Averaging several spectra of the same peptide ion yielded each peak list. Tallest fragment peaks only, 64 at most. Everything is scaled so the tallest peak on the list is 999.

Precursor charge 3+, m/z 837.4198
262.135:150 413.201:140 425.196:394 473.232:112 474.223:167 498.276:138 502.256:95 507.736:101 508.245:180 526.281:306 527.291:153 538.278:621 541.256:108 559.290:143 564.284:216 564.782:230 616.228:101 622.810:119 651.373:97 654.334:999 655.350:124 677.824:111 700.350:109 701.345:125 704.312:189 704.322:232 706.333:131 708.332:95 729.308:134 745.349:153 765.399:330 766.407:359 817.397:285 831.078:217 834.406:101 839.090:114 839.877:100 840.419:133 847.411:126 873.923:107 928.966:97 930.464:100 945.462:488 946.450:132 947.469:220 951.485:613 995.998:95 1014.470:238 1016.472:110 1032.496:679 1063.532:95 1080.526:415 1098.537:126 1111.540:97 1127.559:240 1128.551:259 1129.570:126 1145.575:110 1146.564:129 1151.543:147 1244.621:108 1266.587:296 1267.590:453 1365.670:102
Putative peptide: LSDPLQYQSIVDAEWNIIYDK (0.99)
Monoisotopic mass: 2509.2377 Da
Interpreted peaks:
262.135	y2
413.201	b4
425.196	y3
502.256	internal PLQY
526.281	b5
527.291	internal WNII
538.278	y4
651.373	y5
654.334	b6
765.399	y6
817.397	b7
847.411	y14++
928.966	y15++
945.462	b8
946.450	b8 13C
951.485	y7
1014.470	b9-H2O
1032.496	b9
1063.532	y8-NH3
1080.526	y8
1127.559	b10-H2O
1128.551	b10-NH3
1129.570	b10-NH3 13C
1145.575	b10
1146.564	y19-H2O++
1151.543	y9
1244.621	b11
1266.587	y10
1267.590	y10 13C
1365.670	y11

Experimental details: Taxonomy: Zea mays. Frag. method: CID.